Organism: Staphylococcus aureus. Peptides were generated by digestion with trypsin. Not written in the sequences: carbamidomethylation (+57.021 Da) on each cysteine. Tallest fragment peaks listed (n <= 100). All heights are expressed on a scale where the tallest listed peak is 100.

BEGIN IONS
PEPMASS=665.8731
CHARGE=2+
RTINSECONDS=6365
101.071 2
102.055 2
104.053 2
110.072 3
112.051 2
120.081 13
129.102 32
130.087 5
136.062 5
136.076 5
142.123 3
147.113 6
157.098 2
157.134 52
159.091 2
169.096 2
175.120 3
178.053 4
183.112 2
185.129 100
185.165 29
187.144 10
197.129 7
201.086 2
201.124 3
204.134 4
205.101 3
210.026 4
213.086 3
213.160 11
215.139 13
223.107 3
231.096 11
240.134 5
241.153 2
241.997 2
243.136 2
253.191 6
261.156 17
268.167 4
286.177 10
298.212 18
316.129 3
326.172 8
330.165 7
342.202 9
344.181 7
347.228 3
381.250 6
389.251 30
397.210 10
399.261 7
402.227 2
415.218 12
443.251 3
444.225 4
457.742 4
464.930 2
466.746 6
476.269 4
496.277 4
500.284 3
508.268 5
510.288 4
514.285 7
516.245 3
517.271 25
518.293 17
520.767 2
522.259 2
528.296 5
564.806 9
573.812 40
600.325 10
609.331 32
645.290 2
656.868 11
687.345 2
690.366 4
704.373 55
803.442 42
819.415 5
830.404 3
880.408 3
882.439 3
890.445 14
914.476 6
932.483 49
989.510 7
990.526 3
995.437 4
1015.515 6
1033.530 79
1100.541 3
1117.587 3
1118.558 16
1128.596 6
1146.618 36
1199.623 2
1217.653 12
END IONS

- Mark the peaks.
  102.055	imm(E)
129.102	y1-H2O
130.087	y1-NH3
147.113	y1
157.134	a2
159.091	imm(W)
185.129	b2
187.144	internal LT-CO
197.129	internal LT-H2O
204.134	y2
213.086	internal TE-H2O
215.139	internal LT
231.096	internal TE
261.156	y3
268.167	internal ALT-H2O
286.177	internal ALT
298.212	b3
316.129	internal WE
326.172	internal LTE-H2O
330.165	internal TEV
344.181	internal LTE
381.250	b4-H2O
389.251	y4
399.261	b4
402.227	y7++
415.218	internal ALTE
443.251	internal LTEV
444.225	internal WEK
457.742	y8-H2O++
466.746	y8++
500.284	y5-H2O
508.268	y9-H2O++
510.288	b5-H2O
516.245	internal TEVW
517.271	y9++
518.293	y5
564.806	y10-H2O++
573.812	y10++
600.325	y11-H2O++
609.331	y11++
656.868	p-H2O++
687.345	y6-NH3
704.373	y6
803.442	y7
914.476	y8-H2O
932.483	y8
1015.515	y9-H2O
1033.530	y9
1128.596	y10-H2O
1146.618	y10
1217.653	y11

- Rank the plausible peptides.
  IALTEVWEKGGK
Assignment confidence: 99%
Could also be: -

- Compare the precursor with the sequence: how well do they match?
  A theoretical m/z of 665.8719 puts the error at +1.8 ppm.

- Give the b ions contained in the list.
  b2, b3 and b4.

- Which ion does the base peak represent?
  At m/z 185.129 the ion is b2, which denotes the first 2 residues (IA), charge 1+.